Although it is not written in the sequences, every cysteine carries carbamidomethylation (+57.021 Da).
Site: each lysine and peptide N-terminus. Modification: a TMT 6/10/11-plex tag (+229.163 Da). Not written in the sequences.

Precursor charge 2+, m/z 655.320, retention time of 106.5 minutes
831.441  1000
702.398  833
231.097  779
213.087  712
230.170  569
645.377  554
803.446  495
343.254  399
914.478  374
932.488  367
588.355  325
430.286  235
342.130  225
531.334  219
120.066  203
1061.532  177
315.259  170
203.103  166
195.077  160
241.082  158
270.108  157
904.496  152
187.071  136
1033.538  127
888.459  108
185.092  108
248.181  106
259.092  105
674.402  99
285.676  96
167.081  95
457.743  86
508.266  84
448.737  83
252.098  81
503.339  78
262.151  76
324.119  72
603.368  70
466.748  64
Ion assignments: y_1+ +T 120.066, b_1+ +I 343.254, b_2+ +S 430.286, b_3+ +T 531.334, b_4+ +G 588.355, b_5+ +G 645.377, b_6+ +G 702.398, b_7+ +E 831.441, b_8+ +T 932.488, b_9+ +E 1061.532, y_2-H2O+ 231.097, b_8-H2O+ 914.478, a_1+ 315.259, a_3+ 503.339, a_6+ 674.402, a_7+ 803.446, a_8+ 904.496, a_9+ 1033.538, GE internal 187.071, EE-H2O internal 241.082, EE internal 259.092, intact tag 230.170
Best candidate: ISTGGGETEET [99%]
Elemental formula: C50[13C]4H89N12[15N]O24
Calculated monoisotopic mass: 1308.6248 Da
Share of listed intensity explained: 75%
Taxon: Homo sapiens
Observed mass: 1308.625 Da
Order taken from the database: none

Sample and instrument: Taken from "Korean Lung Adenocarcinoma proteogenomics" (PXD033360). Sample species: Homo sapiens. Conditions of this sample: material: lung tissue; clinical group: never-smoker lung adenocarcinoma without EGFR or ALK alteration; extract: tryptic peptides, high-pH reversed-phase fraction, global proteome; fraction: 13. Digestion: trypsin. These are HCD spectra acquired on Q Exactive.